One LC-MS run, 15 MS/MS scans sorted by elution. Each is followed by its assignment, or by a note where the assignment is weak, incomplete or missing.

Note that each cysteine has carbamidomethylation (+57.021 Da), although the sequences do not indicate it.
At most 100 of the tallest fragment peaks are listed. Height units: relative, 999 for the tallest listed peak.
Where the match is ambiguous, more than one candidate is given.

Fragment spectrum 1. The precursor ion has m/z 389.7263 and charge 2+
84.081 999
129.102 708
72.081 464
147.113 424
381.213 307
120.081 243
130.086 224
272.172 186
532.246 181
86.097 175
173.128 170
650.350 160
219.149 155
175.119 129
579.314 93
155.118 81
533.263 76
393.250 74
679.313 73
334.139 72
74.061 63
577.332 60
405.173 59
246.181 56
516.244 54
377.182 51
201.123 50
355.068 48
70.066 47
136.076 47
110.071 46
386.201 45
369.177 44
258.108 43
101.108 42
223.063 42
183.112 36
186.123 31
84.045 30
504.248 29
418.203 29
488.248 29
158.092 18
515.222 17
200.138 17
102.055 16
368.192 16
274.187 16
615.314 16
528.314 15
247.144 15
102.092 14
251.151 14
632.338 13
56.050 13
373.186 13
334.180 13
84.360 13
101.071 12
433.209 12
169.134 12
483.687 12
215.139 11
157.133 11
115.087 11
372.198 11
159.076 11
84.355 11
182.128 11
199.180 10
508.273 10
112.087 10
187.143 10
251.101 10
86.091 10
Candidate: KAADFVK
Reliability: 99%
Peak assignments: 72.081 = immonium V | 84.081 = immonium K-NH3 | 101.108 = a1 | 120.081 = immonium F | 129.102 = y1-H2O | 130.086 = y1-NH3 | 147.113 = y1 | 182.128 = b2-H2O | 183.112 = b2-NH3 | 200.138 = b2 | 246.181 = y2 | 258.108 = int(AAD) | 334.139 = int(ADF) | 368.192 = b4-H2O | 369.177 = b4-NH3 | 381.213 = prec-NH3(2+) | 386.201 = b4 | 393.250 = y3 | 405.173 = int(AADF) | 433.209 = int(ADFV) | 508.273 = y4 | 516.244 = b5-NH3 | 533.263 = b5 | 579.314 = y5 | 615.314 = b6-NH3 | 632.338 = b6 | 650.350 = y6

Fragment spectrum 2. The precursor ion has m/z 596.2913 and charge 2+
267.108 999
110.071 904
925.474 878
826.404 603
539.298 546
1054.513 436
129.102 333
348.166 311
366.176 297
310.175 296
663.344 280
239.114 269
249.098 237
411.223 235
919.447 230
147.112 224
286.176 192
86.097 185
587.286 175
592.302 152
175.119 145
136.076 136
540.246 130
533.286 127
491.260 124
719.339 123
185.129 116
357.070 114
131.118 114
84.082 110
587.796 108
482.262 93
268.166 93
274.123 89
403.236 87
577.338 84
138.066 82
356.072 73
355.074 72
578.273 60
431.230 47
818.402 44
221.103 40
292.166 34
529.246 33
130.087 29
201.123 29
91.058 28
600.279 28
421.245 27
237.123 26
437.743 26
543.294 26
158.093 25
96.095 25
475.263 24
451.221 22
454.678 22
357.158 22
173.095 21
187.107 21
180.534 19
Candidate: HEVYATGTTGR
Reliability: 99%
Peak assignments: 110.071 = immonium H | 136.076 = immonium Y | 158.093 = y1-NH3 | 175.119 = y1 | 237.123 = y5-H2O(2+) | 239.114 = a2 | 249.098 = b2-H2O | 267.108 = b2 | 348.166 = b3-H2O | 366.176 = b3 | 491.260 = y5 | 529.246 = b4 | 587.286 = prec-H2O(2+) | 592.302 = y6 | 600.279 = b5 | 663.344 = y7 | 826.404 = y8 | 925.474 = y9 | 1054.513 = y10

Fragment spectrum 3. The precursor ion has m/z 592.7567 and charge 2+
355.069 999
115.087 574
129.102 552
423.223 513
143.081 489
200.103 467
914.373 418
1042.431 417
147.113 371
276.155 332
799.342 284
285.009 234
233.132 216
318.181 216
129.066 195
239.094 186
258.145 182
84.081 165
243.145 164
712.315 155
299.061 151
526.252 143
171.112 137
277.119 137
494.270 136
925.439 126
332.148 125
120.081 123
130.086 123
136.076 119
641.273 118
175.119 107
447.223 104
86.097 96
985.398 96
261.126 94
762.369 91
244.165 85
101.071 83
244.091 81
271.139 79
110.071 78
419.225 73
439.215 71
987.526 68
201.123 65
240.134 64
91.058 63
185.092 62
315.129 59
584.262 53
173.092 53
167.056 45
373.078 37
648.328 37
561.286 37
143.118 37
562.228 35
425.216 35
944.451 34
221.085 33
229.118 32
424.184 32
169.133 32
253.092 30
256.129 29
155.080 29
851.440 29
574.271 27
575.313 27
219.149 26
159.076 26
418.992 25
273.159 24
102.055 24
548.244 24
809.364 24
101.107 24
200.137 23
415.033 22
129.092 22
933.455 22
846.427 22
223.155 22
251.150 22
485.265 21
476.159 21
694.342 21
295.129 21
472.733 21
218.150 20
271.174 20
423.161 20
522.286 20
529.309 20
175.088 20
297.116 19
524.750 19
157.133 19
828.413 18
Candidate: AAGADSADSYEK
Reliability: 99%
Peak assignments: 84.081 = immonium K-NH3 | 101.107 = immonium K | 102.055 = immonium E | 115.087 = a2 | 129.102 = y1-H2O | 130.086 = y1-NH3 | 136.076 = immonium Y | 143.081 = b2 | 147.113 = y1 | 200.103 = b3 | 243.145 = a4 | 244.091 = int(GAD) | 258.145 = y2-H2O | 271.139 = b4 | 276.155 = y2 | 315.129 = int(AGAD) | 439.215 = y3 | 526.252 = y4 | 641.273 = y5 | 712.315 = y6 | 799.342 = y7 | 914.373 = y8 | 985.398 = y9 | 1042.431 = y10

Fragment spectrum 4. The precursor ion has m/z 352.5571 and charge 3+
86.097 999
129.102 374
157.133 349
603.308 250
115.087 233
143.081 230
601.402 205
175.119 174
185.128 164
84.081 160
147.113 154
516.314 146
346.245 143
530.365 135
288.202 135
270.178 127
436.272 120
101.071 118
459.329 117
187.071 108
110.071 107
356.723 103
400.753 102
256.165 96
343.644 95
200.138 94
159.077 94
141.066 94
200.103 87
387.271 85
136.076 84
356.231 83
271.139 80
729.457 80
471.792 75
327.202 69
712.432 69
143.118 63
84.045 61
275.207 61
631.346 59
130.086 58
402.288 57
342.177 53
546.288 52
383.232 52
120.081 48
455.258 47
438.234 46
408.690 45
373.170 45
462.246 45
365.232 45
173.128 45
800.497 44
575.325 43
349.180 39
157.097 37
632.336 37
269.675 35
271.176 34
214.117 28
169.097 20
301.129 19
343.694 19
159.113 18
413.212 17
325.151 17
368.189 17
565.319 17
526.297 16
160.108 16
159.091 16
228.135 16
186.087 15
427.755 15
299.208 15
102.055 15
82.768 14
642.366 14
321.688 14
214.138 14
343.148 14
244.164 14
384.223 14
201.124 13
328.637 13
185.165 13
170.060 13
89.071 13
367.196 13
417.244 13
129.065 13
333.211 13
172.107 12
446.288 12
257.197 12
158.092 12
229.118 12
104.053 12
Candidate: LAAAQAAIAKK
Reliability: 99%
Peak assignments: 84.045 = immonium Q-NH3 | 84.081 = immonium K-NH3 | 86.097 = immonium L/I | 101.071 = immonium Q | 115.087 = int(AA-CO) | 129.102 = y1-H2O | 130.086 = y1-NH3 | 143.081 = int(AA) | 147.113 = y1 | 157.133 = a2 | 172.107 = int(AQ-CO) | 185.128 = b2 | 200.103 = int(AQ) | 200.138 = int(AK) | 214.117 = int(AAA) | 256.165 = b3 | 257.197 = y2-H2O | 271.139 = int(AAQ) | 275.207 = y2 | 299.208 = a4 | 327.202 = b4 | 342.177 = int(AAAQ) | 346.245 = y3 | 356.723 = y7-NH3(2+) | 365.232 = y7(2+) | 384.223 = int(QAAI) | 400.753 = y8(2+) | 427.755 = y9-NH3(2+) | 436.272 = y9(2+) | 438.234 = b5-NH3 | 455.258 = b5 | 459.329 = y4 | 471.792 = y10(2+) | 526.297 = b6 | 530.365 = y5 | 601.402 = y6 | 712.432 = y7-NH3 | 729.457 = y7 | 800.497 = y8

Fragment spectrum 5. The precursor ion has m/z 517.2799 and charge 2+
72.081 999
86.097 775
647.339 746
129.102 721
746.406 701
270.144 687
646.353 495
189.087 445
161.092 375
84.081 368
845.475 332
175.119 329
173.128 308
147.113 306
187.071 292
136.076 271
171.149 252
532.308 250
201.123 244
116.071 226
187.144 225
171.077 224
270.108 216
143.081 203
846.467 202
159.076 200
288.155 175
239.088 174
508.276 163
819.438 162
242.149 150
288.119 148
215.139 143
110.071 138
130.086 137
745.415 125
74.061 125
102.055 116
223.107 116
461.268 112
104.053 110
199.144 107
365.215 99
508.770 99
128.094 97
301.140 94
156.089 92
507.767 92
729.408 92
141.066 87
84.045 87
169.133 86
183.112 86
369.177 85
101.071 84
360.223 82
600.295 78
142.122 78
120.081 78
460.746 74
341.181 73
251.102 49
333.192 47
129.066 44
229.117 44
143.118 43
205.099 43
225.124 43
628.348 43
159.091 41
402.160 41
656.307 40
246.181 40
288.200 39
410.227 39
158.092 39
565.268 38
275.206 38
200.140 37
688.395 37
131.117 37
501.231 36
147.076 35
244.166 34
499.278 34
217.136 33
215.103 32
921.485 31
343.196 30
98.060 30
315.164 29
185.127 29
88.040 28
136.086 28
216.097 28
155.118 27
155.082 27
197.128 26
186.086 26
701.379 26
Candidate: STVVDATNVK
Reliability: 99%
Peak assignments: 72.081 = immonium V | 74.061 = immonium T | 84.081 = immonium K-NH3 | 88.040 = immonium D | 129.102 = y1-H2O | 130.086 = y1-NH3 | 147.113 = y1 | 161.092 = a2 | 171.077 = b2-H2O | 189.087 = b2 | 246.181 = y2 | 270.108 = int(DAT-H2O) | 270.144 = b3-H2O | 288.119 = int(DAT) | 288.155 = b3 | 315.164 = y6-H2O(2+) | 343.196 = y3-NH3 | 360.223 = y3 | 402.160 = int(DATN) | 461.268 = y4 | 508.276 = prec-H2O(2+) | 508.770 = prec-NH3(2+) | 532.308 = y5 | 647.339 = y6 | 746.406 = y7 | 845.475 = y8

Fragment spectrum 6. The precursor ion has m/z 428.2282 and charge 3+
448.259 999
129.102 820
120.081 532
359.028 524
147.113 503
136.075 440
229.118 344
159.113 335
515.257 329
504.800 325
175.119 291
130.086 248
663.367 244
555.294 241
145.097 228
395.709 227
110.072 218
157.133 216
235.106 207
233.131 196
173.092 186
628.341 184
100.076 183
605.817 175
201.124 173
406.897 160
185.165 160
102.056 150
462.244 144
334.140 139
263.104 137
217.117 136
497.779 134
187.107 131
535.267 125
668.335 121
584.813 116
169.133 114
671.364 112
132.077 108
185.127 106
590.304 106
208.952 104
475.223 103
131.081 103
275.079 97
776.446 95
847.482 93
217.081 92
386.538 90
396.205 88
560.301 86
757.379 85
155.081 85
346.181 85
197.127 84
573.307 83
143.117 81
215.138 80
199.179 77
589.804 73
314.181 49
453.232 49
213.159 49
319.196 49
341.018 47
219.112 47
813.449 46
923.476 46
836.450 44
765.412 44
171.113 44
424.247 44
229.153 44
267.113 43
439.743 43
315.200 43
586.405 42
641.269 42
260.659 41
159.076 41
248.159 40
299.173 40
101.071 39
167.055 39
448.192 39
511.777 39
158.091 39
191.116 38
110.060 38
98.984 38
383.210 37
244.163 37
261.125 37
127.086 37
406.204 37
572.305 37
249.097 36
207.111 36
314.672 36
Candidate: M[Oxidation]LVSATEM[Oxidation]LKK
Reliability: 90%
Peak assignments: 102.056 = immonium E | 129.102 = y1-H2O | 130.086 = y1-NH3 | 147.113 = y1 | 197.127 = b2-CH4SO | 233.131 = a2 | 261.125 = b2 | 383.210 = y6(2+) | 406.897 = prec-CH4SO(3+) | 462.244 = y8(2+) | 511.777 = y9(2+) | 765.412 = y6 | 836.450 = y7 | 923.476 = y8

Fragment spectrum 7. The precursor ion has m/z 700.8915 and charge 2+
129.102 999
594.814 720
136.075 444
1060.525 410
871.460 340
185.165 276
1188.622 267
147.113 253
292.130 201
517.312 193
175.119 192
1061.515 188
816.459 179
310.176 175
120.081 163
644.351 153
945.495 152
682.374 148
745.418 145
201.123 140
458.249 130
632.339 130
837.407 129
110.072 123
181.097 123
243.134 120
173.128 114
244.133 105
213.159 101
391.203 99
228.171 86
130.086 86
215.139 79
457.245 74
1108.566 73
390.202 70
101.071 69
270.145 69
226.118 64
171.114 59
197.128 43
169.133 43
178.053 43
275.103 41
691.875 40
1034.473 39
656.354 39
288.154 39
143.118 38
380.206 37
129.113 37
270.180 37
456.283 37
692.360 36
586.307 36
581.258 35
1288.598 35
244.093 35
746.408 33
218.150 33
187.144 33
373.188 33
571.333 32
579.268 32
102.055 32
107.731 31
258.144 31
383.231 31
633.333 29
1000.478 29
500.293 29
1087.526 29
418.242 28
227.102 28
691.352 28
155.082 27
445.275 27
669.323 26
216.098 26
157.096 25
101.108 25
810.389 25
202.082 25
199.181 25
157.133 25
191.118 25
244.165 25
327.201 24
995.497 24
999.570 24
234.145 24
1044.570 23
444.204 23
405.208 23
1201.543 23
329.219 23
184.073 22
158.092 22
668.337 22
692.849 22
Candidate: IVKDEAIDVSGVR
Reliability: 99%
Peak assignments: 101.108 = immonium K | 102.055 = immonium E | 129.113 = immonium R | 158.092 = y1-NH3 | 175.119 = y1 | 185.165 = a2 | 213.159 = b2 | 418.242 = y4 | 456.283 = b4 | 517.312 = y5 | 586.307 = y11-NH3(2+) | 594.814 = y11(2+) | 632.339 = y6 | 644.351 = y12(2+) | 656.354 = b6 | 691.875 = prec-H2O(2+) | 745.418 = y7 | 816.459 = y8 | 945.495 = y9 | 1060.525 = y10 | 1188.622 = y11

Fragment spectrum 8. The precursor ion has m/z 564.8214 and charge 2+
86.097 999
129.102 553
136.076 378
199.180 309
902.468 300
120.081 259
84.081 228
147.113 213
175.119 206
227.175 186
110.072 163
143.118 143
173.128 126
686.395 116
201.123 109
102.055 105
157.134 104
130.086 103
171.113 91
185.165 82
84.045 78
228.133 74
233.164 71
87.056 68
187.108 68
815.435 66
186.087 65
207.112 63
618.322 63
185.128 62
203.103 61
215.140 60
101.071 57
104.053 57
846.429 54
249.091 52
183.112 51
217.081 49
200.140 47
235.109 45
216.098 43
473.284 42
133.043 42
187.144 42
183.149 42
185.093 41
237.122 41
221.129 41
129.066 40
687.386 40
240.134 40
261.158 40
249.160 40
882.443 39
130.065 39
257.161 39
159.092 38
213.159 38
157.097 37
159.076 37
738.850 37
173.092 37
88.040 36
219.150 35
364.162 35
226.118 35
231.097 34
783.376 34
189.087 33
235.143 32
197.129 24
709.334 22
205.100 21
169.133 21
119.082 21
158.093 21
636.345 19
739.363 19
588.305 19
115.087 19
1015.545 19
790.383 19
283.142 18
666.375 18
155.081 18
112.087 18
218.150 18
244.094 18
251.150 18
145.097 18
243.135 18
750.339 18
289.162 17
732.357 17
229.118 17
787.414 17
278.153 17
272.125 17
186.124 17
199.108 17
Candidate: ILSEGGVAAGVR
Reliability: 99%
Peak assignments: 84.045 = immonium E-H2O | 86.097 = immonium L/I | 102.055 = immonium E | 112.087 = immonium R-NH3 | 158.093 = y1-NH3 | 175.119 = y1 | 199.180 = a2 | 227.175 = b2 | 228.133 = int(GVA) | 244.094 = int(EGG) | 257.161 = y2-NH3 | 473.284 = y5 | 686.395 = y8 | 815.435 = y9 | 902.468 = y10 | 1015.545 = y11

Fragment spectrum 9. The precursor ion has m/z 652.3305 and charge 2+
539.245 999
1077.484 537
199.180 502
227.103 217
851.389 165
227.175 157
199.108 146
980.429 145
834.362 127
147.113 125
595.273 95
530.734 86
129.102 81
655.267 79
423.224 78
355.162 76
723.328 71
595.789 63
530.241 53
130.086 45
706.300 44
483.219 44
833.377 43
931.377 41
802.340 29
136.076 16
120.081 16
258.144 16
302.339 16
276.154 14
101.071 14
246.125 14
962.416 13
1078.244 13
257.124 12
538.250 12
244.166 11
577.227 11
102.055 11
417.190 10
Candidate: ILPEQQGDFEK
Reliability: 99%
Peak assignments: 101.071 = immonium Q | 102.055 = immonium E | 120.081 = immonium F | 129.102 = y1-H2O | 130.086 = y1-NH3 | 147.113 = y1 | 199.108 = int(PE-CO) | 199.180 = a2 | 227.103 = int(PE) | 227.175 = b2 | 257.124 = int(QQ) | 258.144 = y2-H2O | 276.154 = y2 | 355.162 = int(PEQ) | 417.190 = y7-H2O(2+) | 423.224 = y3 | 483.219 = int(PEQQ) | 530.241 = y9-H2O(2+) | 530.734 = y9-NH3(2+) | 538.250 = y4 | 539.245 = y9(2+) | 595.273 = y5 | 595.789 = y10(2+) | 655.267 = int(PEQQGD) | 706.300 = y6-NH3 | 723.328 = y6 | 833.377 = y7-H2O | 834.362 = y7-NH3 | 851.389 = y7 | 962.416 = y8-H2O | 980.429 = y8 | 1077.484 = y9

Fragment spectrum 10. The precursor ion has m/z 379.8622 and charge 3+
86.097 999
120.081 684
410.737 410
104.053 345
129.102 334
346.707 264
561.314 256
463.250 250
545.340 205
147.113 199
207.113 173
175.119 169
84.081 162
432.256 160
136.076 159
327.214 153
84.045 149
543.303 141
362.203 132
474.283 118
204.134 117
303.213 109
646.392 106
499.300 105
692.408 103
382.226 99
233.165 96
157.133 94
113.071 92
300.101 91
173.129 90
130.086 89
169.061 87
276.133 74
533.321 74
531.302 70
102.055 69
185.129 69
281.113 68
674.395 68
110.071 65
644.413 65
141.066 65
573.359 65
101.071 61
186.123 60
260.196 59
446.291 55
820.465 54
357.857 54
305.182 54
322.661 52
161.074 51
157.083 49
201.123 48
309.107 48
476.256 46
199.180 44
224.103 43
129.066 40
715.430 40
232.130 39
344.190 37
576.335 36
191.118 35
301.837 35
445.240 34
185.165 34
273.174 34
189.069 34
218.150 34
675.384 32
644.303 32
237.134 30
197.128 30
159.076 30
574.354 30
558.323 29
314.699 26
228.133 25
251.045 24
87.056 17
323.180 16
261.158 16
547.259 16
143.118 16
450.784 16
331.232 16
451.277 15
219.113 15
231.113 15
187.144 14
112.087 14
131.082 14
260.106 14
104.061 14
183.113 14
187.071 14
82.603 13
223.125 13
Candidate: EGMGAFLEKR
Reliability: 99%
Peak assignments: 84.045 = immonium E-H2O | 84.081 = immonium K-NH3 | 86.097 = immonium L/I | 101.071 = int(GA-CO) | 102.055 = a1 | 104.053 = immonium M | 112.087 = immonium R-NH3 | 120.081 = immonium F | 129.066 = int(GA) | 159.076 = a2 | 161.074 = int(GM-CO) | 169.061 = b2-H2O | 175.119 = y1 | 187.071 = b2 | 189.069 = int(GM) | 191.118 = int(AF-CO) | 219.113 = int(AF) | 233.165 = int(FL-CO) | 260.106 = int(MGA) | 261.158 = int(FL) | 273.174 = y4(2+) | 276.133 = int(GAF) | 300.101 = b3-H2O | 303.213 = y2 | 346.707 = y5(2+) | 382.226 = y6(2+) | 410.737 = y7(2+) | 432.256 = y3 | 476.256 = y8(2+) | 545.340 = y4 | 674.395 = y5-H2O | 675.384 = y5-NH3 | 692.408 = y5 | 820.465 = y7
Probable second peptide in the scan: RLGFSLTGTGK (3+, m/z 379.55): 147.113 = y1 | 204.134 = y2 | 305.182 = y3 | 327.214 = b3 | 362.203 = y4 | 463.250 = y5 | 474.283 = b4 | 561.314 = b5 | 576.335 = y6

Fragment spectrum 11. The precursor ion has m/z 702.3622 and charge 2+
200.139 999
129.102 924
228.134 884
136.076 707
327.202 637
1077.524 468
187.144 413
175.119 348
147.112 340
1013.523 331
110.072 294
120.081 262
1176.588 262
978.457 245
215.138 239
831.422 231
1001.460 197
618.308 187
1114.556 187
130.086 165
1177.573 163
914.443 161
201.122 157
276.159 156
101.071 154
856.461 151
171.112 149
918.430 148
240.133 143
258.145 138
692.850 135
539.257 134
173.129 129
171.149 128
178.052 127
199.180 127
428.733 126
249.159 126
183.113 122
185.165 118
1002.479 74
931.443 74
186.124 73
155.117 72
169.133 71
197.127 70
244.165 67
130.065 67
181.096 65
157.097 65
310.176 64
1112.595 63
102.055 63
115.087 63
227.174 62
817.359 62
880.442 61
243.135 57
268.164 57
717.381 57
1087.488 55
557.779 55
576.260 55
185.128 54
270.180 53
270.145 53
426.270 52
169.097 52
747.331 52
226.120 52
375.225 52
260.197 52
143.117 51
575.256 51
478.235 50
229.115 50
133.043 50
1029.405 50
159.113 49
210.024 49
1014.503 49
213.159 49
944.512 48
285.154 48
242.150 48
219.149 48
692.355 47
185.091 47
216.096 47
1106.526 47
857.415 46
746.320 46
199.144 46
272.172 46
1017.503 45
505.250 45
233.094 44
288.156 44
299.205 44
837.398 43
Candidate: NIVVM[Oxidation]NVNEVEK
Reliability: 50%
Other candidates: NLVVM[Oxidation]NVNEVEK [50%]
Peak assignments (first sequence): 102.055 = immonium E | 129.102 = y1-H2O | 130.086 = y1-NH3 | 147.112 = y1 | 200.139 = a2 | 228.134 = b2 | 258.145 = y2-H2O | 276.159 = y2 | 299.205 = a3 | 310.176 = b3-NH3 | 327.202 = b3 | 375.225 = y3 | 426.270 = b4 | 539.257 = y9(2+) | 618.308 = y5 | 717.381 = y6 | 831.422 = y7 | 978.457 = y8 | 1013.523 = y9-CH4SO | 1077.524 = y9 | 1112.595 = y10-CH4SO | 1176.588 = y10

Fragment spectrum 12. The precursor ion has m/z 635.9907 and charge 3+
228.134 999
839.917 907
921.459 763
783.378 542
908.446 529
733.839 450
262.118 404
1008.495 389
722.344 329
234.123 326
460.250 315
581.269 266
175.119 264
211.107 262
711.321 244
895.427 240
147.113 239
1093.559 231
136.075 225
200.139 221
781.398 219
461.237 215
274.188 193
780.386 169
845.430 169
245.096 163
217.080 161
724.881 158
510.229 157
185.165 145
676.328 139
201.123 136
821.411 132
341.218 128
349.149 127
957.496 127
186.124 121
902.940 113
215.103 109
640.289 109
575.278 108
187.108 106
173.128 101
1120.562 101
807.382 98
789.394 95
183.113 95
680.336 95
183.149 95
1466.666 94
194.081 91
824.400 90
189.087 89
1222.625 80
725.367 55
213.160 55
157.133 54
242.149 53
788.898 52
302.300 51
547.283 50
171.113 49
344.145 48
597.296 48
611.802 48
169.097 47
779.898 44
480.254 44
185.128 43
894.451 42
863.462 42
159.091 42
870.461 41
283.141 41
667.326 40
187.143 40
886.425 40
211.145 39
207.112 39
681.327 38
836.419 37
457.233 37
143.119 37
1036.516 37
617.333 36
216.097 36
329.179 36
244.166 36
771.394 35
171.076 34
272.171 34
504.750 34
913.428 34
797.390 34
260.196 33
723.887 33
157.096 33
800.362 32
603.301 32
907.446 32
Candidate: TDIQTNLYSHSIGDTIK
Reliability: 90%
Peak assignments: 136.075 = immonium Y | 147.113 = y1 | 189.087 = a2 | 217.080 = b2 | 260.196 = y2 | 617.333 = y11(2+) | 724.881 = y13(2+) | 779.898 = y14-H2O(2+) | 780.386 = y14-NH3(2+) | 788.898 = y14(2+) | 789.394 = y14(2+) isotope | 836.419 = y15-H2O(2+) | 845.430 = y15(2+) | 870.461 = y8 | 894.451 = y16-NH3(2+) | 902.940 = y16(2+) | 957.496 = y9 | 1120.562 = y10

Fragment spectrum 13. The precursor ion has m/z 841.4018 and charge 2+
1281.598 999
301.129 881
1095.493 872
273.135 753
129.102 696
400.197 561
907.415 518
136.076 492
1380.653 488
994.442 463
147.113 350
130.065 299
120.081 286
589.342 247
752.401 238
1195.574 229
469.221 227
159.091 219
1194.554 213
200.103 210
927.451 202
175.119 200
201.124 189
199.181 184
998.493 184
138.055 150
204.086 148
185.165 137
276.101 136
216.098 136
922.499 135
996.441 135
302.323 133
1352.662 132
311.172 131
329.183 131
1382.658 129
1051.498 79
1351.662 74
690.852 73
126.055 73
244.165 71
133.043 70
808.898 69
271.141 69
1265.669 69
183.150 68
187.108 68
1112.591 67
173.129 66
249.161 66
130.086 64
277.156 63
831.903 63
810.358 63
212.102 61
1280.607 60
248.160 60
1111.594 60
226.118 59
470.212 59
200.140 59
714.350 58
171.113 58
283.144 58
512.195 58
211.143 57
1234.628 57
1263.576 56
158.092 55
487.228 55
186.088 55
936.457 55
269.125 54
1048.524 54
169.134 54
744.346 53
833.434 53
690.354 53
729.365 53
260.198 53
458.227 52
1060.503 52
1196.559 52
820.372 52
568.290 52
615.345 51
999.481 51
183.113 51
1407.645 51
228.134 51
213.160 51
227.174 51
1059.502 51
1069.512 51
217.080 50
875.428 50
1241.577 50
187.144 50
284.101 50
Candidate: GAAMANDEGIYPMITK
Reliability: 90%
Peak assignments: 129.102 = y1-H2O | 130.086 = y1-NH3 | 136.076 = immonium Y | 147.113 = y1 | 200.103 = b3 | 248.160 = y2 | 589.342 = y5 | 752.401 = y6 | 922.499 = y8 | 1263.576 = y11-NH3 | 1280.607 = y11 | 1351.662 = y12

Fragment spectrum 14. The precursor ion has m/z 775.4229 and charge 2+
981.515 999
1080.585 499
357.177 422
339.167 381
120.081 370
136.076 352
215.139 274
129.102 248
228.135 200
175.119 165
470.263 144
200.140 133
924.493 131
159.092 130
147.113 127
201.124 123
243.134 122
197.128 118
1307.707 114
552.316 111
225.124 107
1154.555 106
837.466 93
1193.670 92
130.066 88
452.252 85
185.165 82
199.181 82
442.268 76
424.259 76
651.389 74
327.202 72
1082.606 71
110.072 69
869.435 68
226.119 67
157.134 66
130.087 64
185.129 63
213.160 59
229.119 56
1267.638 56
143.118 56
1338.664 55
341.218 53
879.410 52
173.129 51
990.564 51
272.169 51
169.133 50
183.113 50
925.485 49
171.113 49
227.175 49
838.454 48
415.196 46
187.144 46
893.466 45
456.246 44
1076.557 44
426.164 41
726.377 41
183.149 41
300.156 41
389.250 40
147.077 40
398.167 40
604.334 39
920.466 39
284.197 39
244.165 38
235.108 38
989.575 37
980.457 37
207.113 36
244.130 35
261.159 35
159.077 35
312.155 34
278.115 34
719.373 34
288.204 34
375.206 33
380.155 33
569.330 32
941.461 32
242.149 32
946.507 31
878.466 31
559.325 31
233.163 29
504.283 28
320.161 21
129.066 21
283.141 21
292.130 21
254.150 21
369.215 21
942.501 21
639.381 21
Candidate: EINLVGSWVYTLR
Reliability: 99%
Peak assignments: 136.076 = immonium Y | 159.092 = immonium W | 175.119 = y1 | 185.165 = int(LV-CO) | 200.140 = int(IN-CO) | 213.160 = int(LV) | 215.139 = a2 | 225.124 = b2-H2O | 226.119 = int(VGS-H2O) | 228.135 = int(IN) | 243.134 = b2 | 244.130 = int(VGS) | 288.204 = y2 | 327.202 = int(NLV) | 339.167 = b3-H2O | 341.218 = int(INL) | 357.177 = b3 | 389.250 = y3 | 442.268 = a4 | 452.252 = b4-H2O | 470.263 = b4 | 552.316 = y4 | 569.330 = b5 | 651.389 = y5 | 837.466 = y6 | 924.493 = y7 | 981.515 = y8 | 1080.585 = y9 | 1193.670 = y10 | 1307.707 = y11

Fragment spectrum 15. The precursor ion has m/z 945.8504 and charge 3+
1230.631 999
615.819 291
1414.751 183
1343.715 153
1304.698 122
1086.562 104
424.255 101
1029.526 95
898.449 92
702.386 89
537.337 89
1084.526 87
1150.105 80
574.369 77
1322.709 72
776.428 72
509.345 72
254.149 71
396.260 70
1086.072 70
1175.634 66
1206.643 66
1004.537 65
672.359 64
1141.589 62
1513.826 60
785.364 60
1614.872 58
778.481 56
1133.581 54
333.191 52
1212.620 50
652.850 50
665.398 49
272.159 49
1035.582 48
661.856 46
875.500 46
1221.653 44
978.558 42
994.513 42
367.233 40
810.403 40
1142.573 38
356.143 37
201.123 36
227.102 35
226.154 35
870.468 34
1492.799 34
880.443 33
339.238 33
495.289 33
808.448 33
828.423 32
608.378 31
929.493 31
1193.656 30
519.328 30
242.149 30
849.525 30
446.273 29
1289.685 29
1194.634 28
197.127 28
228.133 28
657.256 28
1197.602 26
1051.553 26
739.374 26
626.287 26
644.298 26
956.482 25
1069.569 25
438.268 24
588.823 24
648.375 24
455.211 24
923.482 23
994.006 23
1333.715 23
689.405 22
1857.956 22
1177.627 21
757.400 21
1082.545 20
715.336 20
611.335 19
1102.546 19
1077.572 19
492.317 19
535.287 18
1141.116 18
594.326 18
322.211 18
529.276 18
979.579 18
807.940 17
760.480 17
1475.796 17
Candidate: GLGPVLQIAEGWTVALPEEVSDKLWK
Reliability: 99%
Peak assignments: 197.127 = int(PV) | 201.123 = int(TV) | 227.102 = int(PE) | 228.133 = b3 | 242.149 = int(LQ) | 254.149 = int(GPV) | 272.159 = int(TVA) | 333.191 = y2 | 356.143 = int(PEE) | 367.233 = int(LGPV) | 396.260 = a5 | 424.255 = b5 | 438.268 = int(PVLQ) | 446.273 = y3 | 455.211 = int(PEEV) | 509.345 = a6 | 519.328 = b6-H2O | 537.337 = b6 | 574.369 = y4 | 615.819 = y10(2+) | 648.375 = b7-NH3 | 665.398 = b7 | 672.359 = y11(2+) | 689.405 = y5 | 760.480 = b8-H2O | 776.428 = y6 | 778.481 = b8 | 807.940 = y14(2+) | 808.448 = y14(2+) isotope | 849.525 = b9 | 875.500 = y7 | 929.493 = y16(2+) | 978.558 = b10 | 994.006 = y17(2+) | 994.513 = y17(2+) isotope | 1004.537 = y8 | 1029.526 = y18(2+) | 1035.582 = b11 | 1086.072 = y19(2+) | 1133.581 = y9 | 1141.589 = y20-NH3(2+) | 1150.105 = y20(2+) | 1206.643 = y21(2+) | 1212.620 = y10-H2O | 1221.653 = b12 | 1230.631 = y10 | 1304.698 = y23(2+) | 1322.709 = b13 | 1343.715 = y11 | 1414.751 = y12 | 1475.796 = b15-NH3 | 1492.799 = b15 | 1513.826 = y13 | 1614.872 = y14 | 1857.956 = y16

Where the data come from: The peptides result from digestion with trypsin.